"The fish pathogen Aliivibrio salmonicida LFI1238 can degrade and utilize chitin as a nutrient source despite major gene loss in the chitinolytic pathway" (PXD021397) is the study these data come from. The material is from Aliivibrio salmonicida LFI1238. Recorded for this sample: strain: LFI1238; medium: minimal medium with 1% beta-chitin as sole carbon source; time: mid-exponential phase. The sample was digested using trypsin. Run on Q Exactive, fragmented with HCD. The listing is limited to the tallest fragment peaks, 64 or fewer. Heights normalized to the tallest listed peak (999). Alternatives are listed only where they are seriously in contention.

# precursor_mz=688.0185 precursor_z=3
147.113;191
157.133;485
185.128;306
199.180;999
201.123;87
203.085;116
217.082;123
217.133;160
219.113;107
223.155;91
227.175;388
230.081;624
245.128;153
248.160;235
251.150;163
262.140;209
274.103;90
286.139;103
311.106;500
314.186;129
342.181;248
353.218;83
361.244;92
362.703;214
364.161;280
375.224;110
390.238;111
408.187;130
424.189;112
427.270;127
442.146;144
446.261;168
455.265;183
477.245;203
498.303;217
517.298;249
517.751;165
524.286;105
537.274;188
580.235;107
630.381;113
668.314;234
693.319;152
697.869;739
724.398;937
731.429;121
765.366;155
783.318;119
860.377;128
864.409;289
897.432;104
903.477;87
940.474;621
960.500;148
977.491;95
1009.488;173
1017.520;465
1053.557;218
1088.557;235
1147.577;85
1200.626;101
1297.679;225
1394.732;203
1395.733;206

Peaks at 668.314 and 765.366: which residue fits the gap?
A gap of 97.052 fits proline (P), residue mass 97.053.

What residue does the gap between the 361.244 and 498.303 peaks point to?
Gap of 137.059 observed, consistent with residue mass 137.059 for histidine (H).

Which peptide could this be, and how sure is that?
* LIYM[Oxidation]MPPFISEPEHITK	high
* LIYMM[Oxidation]PPFISEPEHITK	very low
Localization is not certain.

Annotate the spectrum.
ion	m/z
y1	147.11
y2	248.16
y3	361.24
y4	498.30
y6	724.40
y6^2+	362.70
y8	940.47
y9	1053.56
y10	1200.63
y11	1297.68
y12	1394.73
y12^2+	697.87
b2	227.18
b3	390.24
b4	537.27
b5	668.31
b6	765.37
b8	1009.49
a2	199.18
internal IS	201.12
internal SE	217.08
internal PF-CO	217.13
internal HI-CO	223.16
internal PF	245.13
internal HI	251.15
internal YM[Oxidation]	311.11
internal PPF	342.18
internal PEH	364.16
internal IYM[Oxidation]	424.19
internal YM[Oxidation]M	442.15
internal PPFI	455.27
internal PEHI	477.25
y12 iso1	1395.73
Likely interfering peptide: AIADSEGFSVAGGGDTLAAIDK [z=3] - b2 185.13, y2 262.14, y3 375.22, y4 446.26, y5 517.30, y6 630.38, y7 731.43, y9 903.48, y10 960.50, y11 1017.52, y12 1088.56